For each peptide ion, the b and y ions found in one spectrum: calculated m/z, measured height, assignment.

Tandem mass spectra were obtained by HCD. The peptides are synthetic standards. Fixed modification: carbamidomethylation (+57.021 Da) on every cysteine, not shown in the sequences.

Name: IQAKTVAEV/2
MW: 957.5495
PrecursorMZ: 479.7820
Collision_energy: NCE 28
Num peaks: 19
118.086 579 y1
242.150 679 b2
247.129 110 y2
313.187 130 b3
318.166 70 y3
321.203 10 b6^2
356.721 50 b7^2
417.234 10 y4
421.243 150 b8^2
423.240 50 y8^2
441.282 40 b4
518.282 40 y5
542.330 60 b5
641.398 130 b6
646.377 120 y6
712.435 320 b7
717.414 999 y7
841.478 310 b8
845.473 240 y8

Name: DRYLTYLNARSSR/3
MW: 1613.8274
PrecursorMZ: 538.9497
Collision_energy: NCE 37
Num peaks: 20
175.119 333 y1
262.151 83 y2
272.135 166 b2
288.664 125 y5^2
325.169 83 b5^2
345.686 42 y6^2
349.183 250 y3
402.228 83 y7^2
435.199 83 b3
483.759 208 y8^2
534.283 791 y9^2
548.283 166 b4
590.825 666 y10^2
633.833 42 b10^2
649.330 500 b5
672.357 999 y11^2
677.349 83 b11^2
720.865 125 b12^2
812.394 458 b6
925.478 125 b7

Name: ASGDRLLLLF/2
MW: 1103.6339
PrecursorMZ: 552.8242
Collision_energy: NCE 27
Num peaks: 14
159.076 20 b2
166.086 330 y1
279.170 340 y2
357.201 40 b7^2
392.254 30 y3
413.743 120 b8^2
470.285 50 b9^2
487.226 10 b5
600.310 30 b6
713.394 250 b7
826.478 999 b8
939.562 410 b9
946.572 60 y8
1033.604 10 y9

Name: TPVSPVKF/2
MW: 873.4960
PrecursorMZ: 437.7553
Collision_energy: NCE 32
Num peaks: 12
166.086 999 y1
199.108 160 b2
294.181 340 y2
298.176 70 b3
385.208 80 b4
393.250 50 y3
482.261 20 b5
490.302 170 y4
577.334 300 y5
581.329 50 b6
676.403 120 y6
773.456 70 y7

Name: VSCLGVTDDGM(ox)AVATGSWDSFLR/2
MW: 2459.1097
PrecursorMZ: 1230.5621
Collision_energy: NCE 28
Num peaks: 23
175.119 170 y1
187.108 30 b2
288.203 40 y2
347.138 70 b3
460.222 60 b4
517.244 220 b5
522.303 240 y4
616.312 70 b6
637.330 120 y5
823.410 70 y6
910.442 120 y7
967.463 490 y8
1057.497 50 y20^2
1068.511 500 y9
1139.548 999 y10
1222.508 60 b12
1238.616 290 y11
1309.654 280 y12
1321.576 60 b13
1513.710 140 y14
1628.737 50 y15
1743.764 170 y16
1844.812 250 y17

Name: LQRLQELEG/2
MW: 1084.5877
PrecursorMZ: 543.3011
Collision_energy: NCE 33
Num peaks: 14
205.082 80 y2
242.150 60 b2
318.166 30 y3
320.200 60 b5^2
384.722 200 b6^2
398.251 110 b3
441.264 50 b7^2
505.785 10 b8^2
511.335 60 b4
639.394 240 b5
768.436 999 b6
844.452 80 y7
881.520 370 b7
972.511 40 y8

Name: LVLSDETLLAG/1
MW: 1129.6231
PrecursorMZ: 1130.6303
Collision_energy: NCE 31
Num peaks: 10
213.160 643 b2
260.160 55 y3
326.244 520 b3
413.276 137 b4
528.303 192 b5
657.345 246 b6
758.393 999 b7
871.477 561 b8
984.561 150 b9
1055.598 41 b10